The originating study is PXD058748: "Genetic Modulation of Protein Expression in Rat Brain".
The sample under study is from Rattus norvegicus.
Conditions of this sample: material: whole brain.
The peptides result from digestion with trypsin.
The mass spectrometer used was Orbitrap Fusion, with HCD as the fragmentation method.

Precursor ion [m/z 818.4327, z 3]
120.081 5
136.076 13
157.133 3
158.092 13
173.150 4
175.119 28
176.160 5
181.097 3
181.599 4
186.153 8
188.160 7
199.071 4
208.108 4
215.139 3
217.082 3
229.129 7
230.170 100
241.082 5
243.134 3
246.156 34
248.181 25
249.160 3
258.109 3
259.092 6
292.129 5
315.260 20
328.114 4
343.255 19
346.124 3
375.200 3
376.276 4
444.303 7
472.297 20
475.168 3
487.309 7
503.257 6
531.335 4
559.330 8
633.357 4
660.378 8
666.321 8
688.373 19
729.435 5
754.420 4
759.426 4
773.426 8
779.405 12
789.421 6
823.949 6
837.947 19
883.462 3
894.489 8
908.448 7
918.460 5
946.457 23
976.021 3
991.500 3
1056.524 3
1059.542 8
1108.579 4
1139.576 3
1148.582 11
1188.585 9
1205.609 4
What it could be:
- [TMT6plex]-LESEEELEK[TMT6plex]ELYQEAR (prob. 0.99)
Calculated mass: 2452.2739 Da
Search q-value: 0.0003
Residues whose order the peaks leave open: none
Assigned peaks:
230.17: tag ion
246.16: y2
175.12: y1
946.46: b6
315.26: a1
472.30: b2
688.37: b4
837.95: b10^2
343.26: b1
158.09: y1-NH3
136.08: imm. Y
779.41: y6
1188.59: b8
773.43: b9^2
1059.54: b7
559.33: b3
894.49: b11^2
660.38: a4
666.32: y5
444.30: a2
229.13: y2-NH3
487.31: internal EK[TMT6plex]
908.45: y7
503.26: y4
259.09: internal EE
241.08: internal EE-H2O
292.13: internal YQ
729.44: internal ELEK[TMT6plex]
918.46: a6
199.07: internal ES-H2O
531.34: a3
754.42: y10^2
328.11: internal ESE-H2O
633.36: y8^2
243.13: internal EL
976.02: b12^2
475.17: internal ESEE
883.46: y12^2
375.20: y3
258.11: internal QE
217.08: internal ES
215.14: internal EL-CO
991.50: y14^2
346.12: internal ESE